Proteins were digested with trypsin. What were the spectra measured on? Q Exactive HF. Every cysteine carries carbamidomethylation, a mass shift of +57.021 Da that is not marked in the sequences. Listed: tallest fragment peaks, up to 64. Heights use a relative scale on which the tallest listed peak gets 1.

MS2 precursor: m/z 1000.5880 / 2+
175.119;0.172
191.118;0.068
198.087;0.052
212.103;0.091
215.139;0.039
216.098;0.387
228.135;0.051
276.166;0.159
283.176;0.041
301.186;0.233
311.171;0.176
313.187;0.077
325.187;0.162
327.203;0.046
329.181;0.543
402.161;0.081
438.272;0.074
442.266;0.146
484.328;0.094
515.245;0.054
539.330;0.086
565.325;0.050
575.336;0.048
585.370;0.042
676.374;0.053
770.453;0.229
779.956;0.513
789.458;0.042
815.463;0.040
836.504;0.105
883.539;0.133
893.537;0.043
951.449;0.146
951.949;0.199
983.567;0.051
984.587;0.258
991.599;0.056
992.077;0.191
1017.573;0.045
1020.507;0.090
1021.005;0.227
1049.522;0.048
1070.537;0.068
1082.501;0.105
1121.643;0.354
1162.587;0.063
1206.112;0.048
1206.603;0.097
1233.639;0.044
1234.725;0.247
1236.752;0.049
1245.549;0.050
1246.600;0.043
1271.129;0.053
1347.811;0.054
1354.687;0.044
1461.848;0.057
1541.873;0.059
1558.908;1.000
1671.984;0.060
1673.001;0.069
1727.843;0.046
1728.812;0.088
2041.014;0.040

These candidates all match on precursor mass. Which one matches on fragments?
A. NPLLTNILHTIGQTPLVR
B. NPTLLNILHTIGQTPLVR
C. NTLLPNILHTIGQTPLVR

Answer: C

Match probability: 99%
Assigned peaks:
m/z 175.119: y1
m/z 198.087: b2-H2O
m/z 212.103: internal PN
m/z 215.139: internal TL
m/z 216.098: b2
m/z 228.135: internal NI
m/z 301.186: a3
m/z 311.171: b3-H2O
m/z 325.187: internal LPN
m/z 329.181: b3
m/z 438.272: internal LLPN
m/z 442.266: b4
m/z 484.328: y4
m/z 585.370: y5
m/z 676.374: internal PNILHT
m/z 770.453: y7
m/z 779.956: y14^2
m/z 836.504: y15^2
m/z 883.539: y8
m/z 984.587: y9
m/z 992.077: precursor-NH3^2
m/z 1121.643: y10
m/z 1234.725: y11
m/z 1347.811: y12
m/z 1461.848: y13
m/z 1541.873: y14-NH3
m/z 1558.908: y14
m/z 1671.984: y15
m/z 1673.001: y15 13C